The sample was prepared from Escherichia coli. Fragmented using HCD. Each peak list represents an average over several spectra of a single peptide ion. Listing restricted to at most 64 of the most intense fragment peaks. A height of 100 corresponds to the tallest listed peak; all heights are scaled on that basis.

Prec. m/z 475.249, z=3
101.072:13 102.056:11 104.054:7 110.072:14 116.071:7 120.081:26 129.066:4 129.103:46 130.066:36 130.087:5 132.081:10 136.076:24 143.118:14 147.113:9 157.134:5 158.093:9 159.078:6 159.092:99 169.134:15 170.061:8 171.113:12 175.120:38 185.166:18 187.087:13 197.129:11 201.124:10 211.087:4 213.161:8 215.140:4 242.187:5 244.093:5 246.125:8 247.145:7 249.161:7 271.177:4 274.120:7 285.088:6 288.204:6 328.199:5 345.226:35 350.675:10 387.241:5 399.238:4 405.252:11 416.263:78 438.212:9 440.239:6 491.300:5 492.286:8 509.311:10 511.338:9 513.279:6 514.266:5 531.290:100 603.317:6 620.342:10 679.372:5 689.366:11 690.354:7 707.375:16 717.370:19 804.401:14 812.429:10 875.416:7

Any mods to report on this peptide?
No modifications to list.

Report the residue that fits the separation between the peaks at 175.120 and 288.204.
Subtraction gives 113.084, which matches the residue mass of leucine or isoleucine (L/I) (113.084).

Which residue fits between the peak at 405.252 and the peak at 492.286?
Here the gap is 87.034, a match for serine (S) with its residue mass of 87.032.

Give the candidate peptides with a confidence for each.
KLYSQSWDAGLR
Est. probability: 99%

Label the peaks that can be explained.
101.072  immonium Q
129.066  int(AG)
136.076  immonium Y
143.118  int(GL-CO)
158.093  y1-NH3
159.092  immonium W
171.113  int(GL)
175.120  y1
242.187  b2
244.093  int(DAG)
246.125  int(SW-CO)
271.177  y2-NH3
274.120  int(SW)
288.204  y2
328.199  y3-NH3
345.226  y3
350.675  y6-NH3++
387.241  b3-H2O
399.238  y4-NH3
405.252  b3
416.263  y4
492.286  b4
513.279  y5-H2O
514.266  y5-NH3
531.290  y5
603.317  b5-NH3
620.342  b5
679.372  a6
689.366  b6-H2O
690.354  b6-NH3
707.375  b6
717.370  y6
804.401  y7

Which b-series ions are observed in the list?
b2, b3, b4, b5 and b6.